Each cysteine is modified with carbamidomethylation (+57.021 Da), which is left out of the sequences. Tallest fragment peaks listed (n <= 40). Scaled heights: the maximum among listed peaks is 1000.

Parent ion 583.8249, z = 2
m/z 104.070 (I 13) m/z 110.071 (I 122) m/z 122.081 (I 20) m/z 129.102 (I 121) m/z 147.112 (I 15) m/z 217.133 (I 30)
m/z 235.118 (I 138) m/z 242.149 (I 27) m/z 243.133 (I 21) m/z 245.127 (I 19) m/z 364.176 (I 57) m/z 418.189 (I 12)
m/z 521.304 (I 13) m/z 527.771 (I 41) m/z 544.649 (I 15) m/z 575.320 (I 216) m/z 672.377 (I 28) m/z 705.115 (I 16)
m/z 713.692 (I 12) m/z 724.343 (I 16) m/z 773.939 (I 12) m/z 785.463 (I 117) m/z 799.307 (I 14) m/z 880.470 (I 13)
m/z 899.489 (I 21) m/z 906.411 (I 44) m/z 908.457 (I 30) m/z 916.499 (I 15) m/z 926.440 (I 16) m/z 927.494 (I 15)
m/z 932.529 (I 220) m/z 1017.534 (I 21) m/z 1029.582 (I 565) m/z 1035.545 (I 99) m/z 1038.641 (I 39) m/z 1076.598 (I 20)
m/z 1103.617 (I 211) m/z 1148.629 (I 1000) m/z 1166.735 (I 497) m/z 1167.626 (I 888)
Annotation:
672.38  y(5)
785.46  y(6) +L
932.53  y(7) +F
1029.58  y(8) +P
235.12  b(2) +HP
1035.55  b(8)
242.15  y(2)-18
243.13  y(2)-17
364.18  b(3)-18
1017.53  b(8)-18
110.07  imm. H
Rank 1: HPFLQRQQL
How sure: 99%
Theoretical neutral mass: 1165.6356 Da
Error: -0.3 ppm
Explained intensity: 29%

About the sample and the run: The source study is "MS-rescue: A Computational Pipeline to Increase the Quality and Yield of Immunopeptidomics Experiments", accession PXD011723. Species: Homo sapiens. The workflow contained no protease digestion step. The measurements were made on Orbitrap Fusion Lumos.